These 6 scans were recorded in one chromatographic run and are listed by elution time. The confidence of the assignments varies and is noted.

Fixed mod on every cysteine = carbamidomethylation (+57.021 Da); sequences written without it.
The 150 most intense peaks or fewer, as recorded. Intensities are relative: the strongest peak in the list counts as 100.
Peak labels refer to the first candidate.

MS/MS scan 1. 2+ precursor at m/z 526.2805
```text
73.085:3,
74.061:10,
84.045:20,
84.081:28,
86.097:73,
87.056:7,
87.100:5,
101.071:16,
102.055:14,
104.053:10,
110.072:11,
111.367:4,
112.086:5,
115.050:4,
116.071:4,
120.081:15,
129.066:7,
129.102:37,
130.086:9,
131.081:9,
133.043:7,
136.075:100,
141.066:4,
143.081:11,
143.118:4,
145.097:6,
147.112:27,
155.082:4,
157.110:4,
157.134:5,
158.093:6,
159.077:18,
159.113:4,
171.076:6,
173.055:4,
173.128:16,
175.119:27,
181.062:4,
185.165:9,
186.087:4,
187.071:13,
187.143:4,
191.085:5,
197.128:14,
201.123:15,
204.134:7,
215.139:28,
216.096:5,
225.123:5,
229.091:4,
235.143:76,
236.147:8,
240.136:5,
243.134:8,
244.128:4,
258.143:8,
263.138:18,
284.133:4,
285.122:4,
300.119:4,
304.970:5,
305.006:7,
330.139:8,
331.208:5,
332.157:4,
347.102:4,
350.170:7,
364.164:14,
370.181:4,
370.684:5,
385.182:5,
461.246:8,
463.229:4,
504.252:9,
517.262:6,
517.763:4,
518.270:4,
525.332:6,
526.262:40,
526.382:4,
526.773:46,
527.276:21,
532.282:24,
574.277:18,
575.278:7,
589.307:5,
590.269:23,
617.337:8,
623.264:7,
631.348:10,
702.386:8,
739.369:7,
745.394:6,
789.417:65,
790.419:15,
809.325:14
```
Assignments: 175.119 (y(1)), 461.246 (y(4)), 532.282 (y(5)), 631.348 (y(6)), 702.386 (y(7)), 789.417 (y(8)), 263.138 (b(2)), 350.170 (b(3)), 157.110 (y(1)-H2O), 158.093 (y(1)-NH3), 332.157 (b(3)-H2O), 235.143 (a(2)), 258.143 (int. VSA), 74.061 (imm(T)), 84.045 (imm(Q-NH3)), 101.071 (imm(Q)), 112.086 (imm(R-NH3)), 136.075 (imm(Y)), 236.147 (a(2) M+1), 790.419 (y(8) M+1)
Suggested sequence: YVSAVATQGR, strong
Modified residues: none
Chemical formula: C45H74N14O15
Cleavages seen: 6 of 9
Residues whose order the peaks leave open: Y1-V2, T7-G9

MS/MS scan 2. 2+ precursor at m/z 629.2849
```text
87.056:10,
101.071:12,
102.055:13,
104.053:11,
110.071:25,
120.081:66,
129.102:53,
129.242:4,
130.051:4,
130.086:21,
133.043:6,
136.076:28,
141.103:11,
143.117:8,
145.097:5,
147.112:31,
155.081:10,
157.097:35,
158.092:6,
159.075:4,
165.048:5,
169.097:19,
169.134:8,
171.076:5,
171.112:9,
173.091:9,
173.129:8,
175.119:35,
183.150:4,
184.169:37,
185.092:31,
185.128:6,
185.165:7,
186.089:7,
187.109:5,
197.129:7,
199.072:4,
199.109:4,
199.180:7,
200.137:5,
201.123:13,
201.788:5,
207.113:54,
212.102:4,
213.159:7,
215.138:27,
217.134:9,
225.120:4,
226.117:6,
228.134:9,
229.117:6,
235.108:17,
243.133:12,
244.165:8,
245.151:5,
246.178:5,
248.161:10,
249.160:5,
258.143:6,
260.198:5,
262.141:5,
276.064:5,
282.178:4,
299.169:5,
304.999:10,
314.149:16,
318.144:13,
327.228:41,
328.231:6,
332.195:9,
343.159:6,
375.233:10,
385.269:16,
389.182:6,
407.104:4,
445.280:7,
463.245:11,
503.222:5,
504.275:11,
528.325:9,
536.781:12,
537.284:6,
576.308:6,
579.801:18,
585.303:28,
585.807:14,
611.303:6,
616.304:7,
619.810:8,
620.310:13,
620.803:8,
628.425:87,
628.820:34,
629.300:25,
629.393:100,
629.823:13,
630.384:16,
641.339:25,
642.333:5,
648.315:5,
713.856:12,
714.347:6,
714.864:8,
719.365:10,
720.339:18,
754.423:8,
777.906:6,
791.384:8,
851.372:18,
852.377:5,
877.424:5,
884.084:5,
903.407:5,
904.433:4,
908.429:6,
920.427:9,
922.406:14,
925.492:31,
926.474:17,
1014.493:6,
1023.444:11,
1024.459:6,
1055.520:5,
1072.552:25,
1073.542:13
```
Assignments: 147.112 (y(1)), 332.195 (y(3)), 445.280 (y(4)), 720.339 (y(6)), 851.372 (y(7)), 922.406 (y(8)), 1023.444 (y(9)), 235.108 (b(2)), 129.102 (y(1)-H2O), 130.086 (y(1)-NH3), 201.123 (y(2)-NH3), 503.222 (y(9)-H2O 2+), 318.144 (b(3)-H2O), 389.182 (b(4)-H2O), 207.113 (a(2)), 299.169 (int. INA), 343.159 (int. DIN), 407.104 (int. MCD), 87.056 (imm(N)), 104.053 (imm(M)), 120.081 (imm(F)), 133.043 (imm(C(cam))), 852.377 (y(7) M+1)
Suggested sequence: SFTAMCDINAK, very strong
Modified residues: only the fixed ones
Chemical formula: C52H84N14O18S2
Cleavages seen: 7 of 10
Residues whose order the peaks leave open: S1-F2, C6-D7, N9-A10

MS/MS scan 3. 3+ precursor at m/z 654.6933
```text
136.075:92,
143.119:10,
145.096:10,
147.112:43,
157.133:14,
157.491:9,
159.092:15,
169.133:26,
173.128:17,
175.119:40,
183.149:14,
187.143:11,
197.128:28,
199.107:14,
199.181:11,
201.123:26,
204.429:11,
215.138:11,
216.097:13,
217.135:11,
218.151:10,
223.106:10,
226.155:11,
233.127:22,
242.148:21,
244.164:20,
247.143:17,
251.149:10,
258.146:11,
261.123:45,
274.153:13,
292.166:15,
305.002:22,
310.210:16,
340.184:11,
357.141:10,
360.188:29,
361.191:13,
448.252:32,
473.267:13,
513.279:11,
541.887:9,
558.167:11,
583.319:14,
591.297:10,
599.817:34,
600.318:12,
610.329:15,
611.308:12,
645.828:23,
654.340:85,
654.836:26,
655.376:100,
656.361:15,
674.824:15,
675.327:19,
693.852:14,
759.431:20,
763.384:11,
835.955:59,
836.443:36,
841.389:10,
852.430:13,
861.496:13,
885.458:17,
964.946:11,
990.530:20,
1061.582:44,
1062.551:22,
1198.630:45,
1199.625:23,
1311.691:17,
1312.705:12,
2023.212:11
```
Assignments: 175.119 (y(1)), 861.496 (y(7)), 990.530 (y(8)), 1061.582 (y(9)), 1198.630 (y(10)), 599.817 (y(10) 2+), 1311.691 (y(11)), 656.361 (y(11) 2+), 835.955 (y(14) 2+), 292.166 (b(2)), 591.297 (y(10)-NH3 2+), 274.153 (b(2)-H2O), 885.458 (b(15)-H2O 2+), 360.188 (int. PYV), 513.279 (int. YVIH), 136.075 (imm(Y)), 361.191 (int. PYV M+1), 600.318 (y(10) 2+ M+1), 1199.625 (y(10) M+1), 1312.705 (y(11) M+1)
Suggested sequence: KYPYVIHAEQNALLFR, strong
Modified residues: none
Chemical formula: C93H140N24O23
Cleavages seen: 7 of 15
Residues whose order the peaks leave open: K1-Y2, P3-V5, Q10-F15

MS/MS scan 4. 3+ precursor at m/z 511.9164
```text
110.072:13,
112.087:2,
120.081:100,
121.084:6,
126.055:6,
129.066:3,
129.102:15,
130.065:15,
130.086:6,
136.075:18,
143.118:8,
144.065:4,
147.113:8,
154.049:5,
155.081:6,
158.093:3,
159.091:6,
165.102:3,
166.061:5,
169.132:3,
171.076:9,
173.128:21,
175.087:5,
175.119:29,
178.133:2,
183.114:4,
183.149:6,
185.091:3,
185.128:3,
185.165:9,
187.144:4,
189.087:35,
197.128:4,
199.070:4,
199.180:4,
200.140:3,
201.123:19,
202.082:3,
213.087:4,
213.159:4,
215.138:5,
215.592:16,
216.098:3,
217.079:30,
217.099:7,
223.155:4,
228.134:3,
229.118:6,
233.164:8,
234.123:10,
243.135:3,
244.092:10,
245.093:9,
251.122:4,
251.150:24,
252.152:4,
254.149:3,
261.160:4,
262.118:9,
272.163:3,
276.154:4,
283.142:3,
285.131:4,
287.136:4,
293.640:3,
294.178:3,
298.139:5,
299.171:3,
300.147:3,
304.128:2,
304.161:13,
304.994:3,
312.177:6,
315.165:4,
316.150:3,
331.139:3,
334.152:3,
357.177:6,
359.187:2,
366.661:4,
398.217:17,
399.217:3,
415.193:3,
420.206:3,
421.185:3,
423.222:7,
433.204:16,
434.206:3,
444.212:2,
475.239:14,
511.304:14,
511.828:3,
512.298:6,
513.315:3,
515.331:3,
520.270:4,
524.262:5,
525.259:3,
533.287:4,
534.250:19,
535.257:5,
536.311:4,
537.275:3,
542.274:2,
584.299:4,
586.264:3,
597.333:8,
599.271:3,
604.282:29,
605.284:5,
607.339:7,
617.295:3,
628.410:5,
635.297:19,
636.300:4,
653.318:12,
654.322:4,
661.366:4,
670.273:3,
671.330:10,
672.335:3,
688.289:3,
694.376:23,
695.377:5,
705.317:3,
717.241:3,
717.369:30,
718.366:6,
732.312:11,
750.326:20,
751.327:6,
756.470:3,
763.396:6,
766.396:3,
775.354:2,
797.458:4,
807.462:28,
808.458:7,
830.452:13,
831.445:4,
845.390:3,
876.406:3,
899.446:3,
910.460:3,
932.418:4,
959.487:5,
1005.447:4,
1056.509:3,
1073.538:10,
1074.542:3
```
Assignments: 175.119 (y(1)), 304.161 (y(2)), 433.204 (y(3)), 534.250 (y(4)), 635.297 (y(5)), 750.326 (y(6)), 251.150 (b(2)), 398.217 (b(3)), 584.299 (b(4)), 671.330 (b(5)), 899.446 (b(7)), 158.093 (y(1)-NH3), 287.136 (y(2)-NH3), 415.193 (y(3)-H2O), 617.295 (y(5)-H2O), 732.312 (y(6)-H2O), 366.661 (y(6)-H2O 2+), 845.390 (y(7)-H2O), 653.318 (b(5)-H2O), 766.396 (b(6)-H2O), 223.155 (a(2)), 298.139 (int. SLD-H2O), 316.150 (int. SLD), 421.185 (int. FWS), 110.072 (imm(H)), 112.087 (imm(R-NH3)), 120.081 (imm(F)), 159.091 (imm(W)), 121.084 (imm(F) M+1), 252.152 (b(2) M+1), 399.217 (b(3) M+1), 434.206 (y(3) M+1), 535.257 (y(4) M+1), 636.300 (y(5) M+1), 654.322 (b(5)-H2O M+1), 672.335 (b(5) M+1), 751.327 (y(6) M+1)
Suggested sequence: LHFWSLDTTEER, very strong
Modified residues: none
Chemical formula: C69H100N18O22
Cleavages seen: 10 of 11
Residues whose order the peaks leave open: L1-H2

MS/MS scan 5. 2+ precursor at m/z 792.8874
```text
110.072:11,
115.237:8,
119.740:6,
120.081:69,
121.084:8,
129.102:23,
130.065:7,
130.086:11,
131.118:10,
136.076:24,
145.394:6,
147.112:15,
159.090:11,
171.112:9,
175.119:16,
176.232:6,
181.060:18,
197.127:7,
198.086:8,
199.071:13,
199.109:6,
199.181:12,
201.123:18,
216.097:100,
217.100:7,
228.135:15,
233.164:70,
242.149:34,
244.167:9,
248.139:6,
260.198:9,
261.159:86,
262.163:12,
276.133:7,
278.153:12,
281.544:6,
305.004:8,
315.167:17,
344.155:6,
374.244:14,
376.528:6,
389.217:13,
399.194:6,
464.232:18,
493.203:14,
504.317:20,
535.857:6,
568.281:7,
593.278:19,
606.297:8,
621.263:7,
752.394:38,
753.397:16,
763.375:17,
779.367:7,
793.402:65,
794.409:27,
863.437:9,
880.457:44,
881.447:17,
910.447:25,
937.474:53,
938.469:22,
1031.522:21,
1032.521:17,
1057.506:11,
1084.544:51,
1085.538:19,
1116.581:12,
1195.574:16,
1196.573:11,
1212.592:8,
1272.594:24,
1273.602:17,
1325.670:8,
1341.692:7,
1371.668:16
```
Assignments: none
Suggested sequence: unidentified

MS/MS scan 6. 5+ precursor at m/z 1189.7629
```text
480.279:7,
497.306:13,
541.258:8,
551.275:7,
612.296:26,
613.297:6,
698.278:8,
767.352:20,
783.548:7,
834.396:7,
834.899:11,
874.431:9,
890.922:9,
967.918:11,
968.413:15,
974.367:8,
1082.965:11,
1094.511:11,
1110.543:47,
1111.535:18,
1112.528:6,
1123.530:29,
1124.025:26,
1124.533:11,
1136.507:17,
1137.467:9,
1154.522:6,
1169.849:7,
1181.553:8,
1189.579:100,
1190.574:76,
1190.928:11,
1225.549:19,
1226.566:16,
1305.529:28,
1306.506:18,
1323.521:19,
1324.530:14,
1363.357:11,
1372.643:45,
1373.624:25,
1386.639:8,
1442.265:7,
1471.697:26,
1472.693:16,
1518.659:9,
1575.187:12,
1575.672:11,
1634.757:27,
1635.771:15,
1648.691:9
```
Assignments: none
Suggested sequence: unidentified

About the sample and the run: Proteins were proteolysed with trypsin. Acquisition details: instrument Q Exactive HF-X, fragmentation HCD.